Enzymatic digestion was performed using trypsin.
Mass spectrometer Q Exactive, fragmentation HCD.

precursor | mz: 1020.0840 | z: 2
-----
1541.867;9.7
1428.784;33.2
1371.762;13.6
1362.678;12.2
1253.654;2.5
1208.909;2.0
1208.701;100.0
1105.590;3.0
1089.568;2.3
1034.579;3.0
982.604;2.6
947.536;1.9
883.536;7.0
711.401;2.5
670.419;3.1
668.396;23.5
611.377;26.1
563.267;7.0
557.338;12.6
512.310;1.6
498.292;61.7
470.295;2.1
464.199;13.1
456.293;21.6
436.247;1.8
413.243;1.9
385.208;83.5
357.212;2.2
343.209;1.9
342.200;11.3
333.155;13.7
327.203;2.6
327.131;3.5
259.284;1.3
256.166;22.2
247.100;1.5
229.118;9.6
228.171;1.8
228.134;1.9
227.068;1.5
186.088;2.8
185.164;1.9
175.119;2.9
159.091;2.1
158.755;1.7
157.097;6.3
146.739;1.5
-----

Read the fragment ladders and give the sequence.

For precursor m/z 1020.0840 and charge 2+: neutral mass 2038.153 Da.

y series (read from the C-terminus; start 19.018, water plus a proton):
y1 175.119: +156.101 = R
y? 456.293: +281.174 = an unread stretch
y? 557.338: +101.045 = T
y? 670.419: +113.081 = L/I
y? 883.536: +213.117 = possibly G + R, or N + V (order not shown)
y? 982.604: +99.068 = V
y? 1208.701: +226.097 = possibly E + P (order not shown)
y? 1371.762: +163.061 = Y
y? 1428.784: +57.022 = G
y? 1541.867: +113.083 = L/I
Gap between the last y ion and the whole peptide (MH+): 497.29 = an unread stretch

Here is the b series, read from the N-terminus and starting from a proton (1.007):
b? 157.097: +156.090 = possibly R, or G + V (order not shown)
b? 256.166: +99.069 = V
b? 385.208: +129.042 = E
b? 498.292: +113.084 = L/I
b? 611.377: +113.085 = L/I
b? 668.396: +57.019 = G

These steps get as far as [156.090 Da]VELLGY[226.097 Da]V[213.117 Da]LT[281.174 Da]R, leaving the gaps open. Read L as L or I.

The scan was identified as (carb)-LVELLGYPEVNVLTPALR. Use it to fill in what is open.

156.090 Da is (carb)-L, whose residues add up to 156.090.
226.097 Da is PE, whose residues add up to 226.095.
213.117 Da is NV, whose residues add up to 213.111.
281.174 Da is PAL, whose residues add up to 281.174.
Whole peptide: calculated 2038.146 Da, measured 2038.153.

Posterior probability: 0.90
Peak assignments:
157.097,b1
175.119,y1
228.171,a2
229.118,internal VE
256.166,b2
327.203,internal NVL
342.200,internal VEL
357.212,a3
385.208,b3
456.293,y4
470.295,a4
498.292,b4
557.338,y5
611.377,b5
668.396,b6
670.419,y6
883.536,y8
982.604,y9
1208.701,y11
1371.762,y12
1428.784,y13
1541.867,y14